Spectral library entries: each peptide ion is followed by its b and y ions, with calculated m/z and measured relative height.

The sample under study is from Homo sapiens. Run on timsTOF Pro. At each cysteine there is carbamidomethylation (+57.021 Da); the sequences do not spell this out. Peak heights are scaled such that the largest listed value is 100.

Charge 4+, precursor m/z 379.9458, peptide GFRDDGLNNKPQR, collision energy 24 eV
303.178(48%) <y2> | 321.688(21%) <y5++> | 361.198(15%) <b3> | 378.709(19%) <y6++> | 400.230(100%) <y3> | 476.225(21%) <b4> |
521.275(28%) <y9++> | 528.325(15%) <y4> | 591.252(43%) <b5> | 642.368(31%) <y5> | 648.274(56%) <b6> | 756.411(15%) <y6> |
875.401(5%) <b8>

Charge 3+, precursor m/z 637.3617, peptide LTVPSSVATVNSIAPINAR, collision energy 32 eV
473.283(81%) <y4> | 570.336(76%) <y5> | 641.373(39%) <y6> | 798.939(20%) <y16++> | 841.489(100%) <y8>

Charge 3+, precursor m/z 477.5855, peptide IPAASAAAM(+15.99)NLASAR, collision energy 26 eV
282.181(70%) <b3> | 404.225(100%) <y4> | 460.735(77%) <y9++> | 511.287(85%) <b6> | 517.309(58%) <y5> | 582.325(77%) <b7> |
631.352(67%) <y6> | 653.362(27%) <b8> | 778.388(56%) <y7> | 914.440(34%) <b10> | 920.462(81%) <y9>

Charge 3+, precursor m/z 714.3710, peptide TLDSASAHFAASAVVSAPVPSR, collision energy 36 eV
278.166(33%) <y5++> | 359.204(24%) <y3> | 417.198(28%) <b4> | 501.238(5%) <b10++> | 536.757(25%) <b11++> | 555.325(100%) <y5> |
575.267(20%) <b6> | 580.273(28%) <b12++> | 615.791(27%) <b13++> | 626.362(13%) <y6> | 665.325(24%) <b14++> | 713.394(50%) <y7> |
714.859(18%) <b15++> | 783.363(16%) <b8> | 812.462(25%) <y8> | 911.531(12%) <y9> | 963.987(2%) <y20++> | 982.568(28%) <y10> |
1001.469(11%) <b10> | 1072.506(7%) <b11> | 1159.538(11%) <b12> | 1230.575(13%) <b13> | 1329.643(11%) <b14>

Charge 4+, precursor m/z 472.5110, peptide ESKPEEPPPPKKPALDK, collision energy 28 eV
262.140(62%) <y2> | 375.224(75%) <y3> | 446.261(58%) <y4> | 448.782(15%) <y8++> | 497.308(100%) <y9++> | 671.409(43%) <y6> |
700.315(75%) <b6>

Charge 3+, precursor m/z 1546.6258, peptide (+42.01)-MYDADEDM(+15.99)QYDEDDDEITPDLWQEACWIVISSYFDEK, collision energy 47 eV
523.186(44%) <b4> | 538.251(100%) <y4> | 638.213(50%) <b5> | 937.935(54%) <y15++> | 1087.531(36%) <y9>

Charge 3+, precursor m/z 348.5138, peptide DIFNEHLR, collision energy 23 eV
277.656(48%) <y4++> | 288.203(42%) <y2> | 334.677(36%) <y5++> | 408.212(51%) <y6++> | 425.262(100%) <y3> | 554.305(40%) <y4> |
668.347(41%) <y5> | 756.331(4%) <b6> | 815.416(27%) <y6>

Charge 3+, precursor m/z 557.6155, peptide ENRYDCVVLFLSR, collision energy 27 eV
375.235(35%) <y3> | 400.194(26%) <b3> | 469.195(42%) <b7++> | 522.303(80%) <y4> | 635.388(100%) <y5> | 678.284(33%) <b5> |
734.456(37%) <y6> | 833.524(20%) <y7> | 838.315(46%) <b6> | 937.383(23%) <b7> | 1036.452(42%) <b8> | 1149.536(15%) <b9>

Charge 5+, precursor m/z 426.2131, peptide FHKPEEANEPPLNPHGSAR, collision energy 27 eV
426.228(100%) <y8++> | 527.268(80%) <y5> | 738.364(56%) <y7> | 839.405(29%) <b7> | 851.448(50%) <y8> | 953.448(17%) <b8>

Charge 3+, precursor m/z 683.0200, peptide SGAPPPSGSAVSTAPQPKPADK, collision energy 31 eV
216.098(37%) <b3> | 313.151(32%) <b4> | 410.203(29%) <b5> | 430.230(67%) <y4> | 440.748(62%) <y8++> | 476.267(48%) <y9++> |
594.288(45%) <b7> | 655.359(28%) <y13++> | 655.377(44%) <y6> | 783.436(26%) <y7> | 809.415(26%) <b18++> | 819.428(34%) <y17++> |
867.955(100%) <y18++> | 880.489(45%) <y8> | 916.481(38%) <y19++> | 951.526(12%) <y9> | 952.000(49%) <y20++> | 1167.564(23%) <b14> |
1396.743(31%) <y14>

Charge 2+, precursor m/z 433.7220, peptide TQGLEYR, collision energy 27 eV
287.135(62%) <b3> | 338.182(84%) <y2> | 467.225(41%) <y3> | 580.309(22%) <y4> | 637.330(100%) <y5> | 765.389(35%) <y6>

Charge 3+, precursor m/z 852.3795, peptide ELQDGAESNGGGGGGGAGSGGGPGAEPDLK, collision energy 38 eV
413.719(47%) <y8++> | 442.230(65%) <y9++> | 472.277(100%) <y4> | 601.319(67%) <y5> | 635.307(70%) <y15++> | 672.356(44%) <y6> |
729.378(15%) <y7> | 743.321(53%) <b7> | 826.430(40%) <y8> | 940.473(62%) <y10> | 997.495(35%) <y11> | 1006.949(30%) <y25++> |
1269.607(19%) <y15>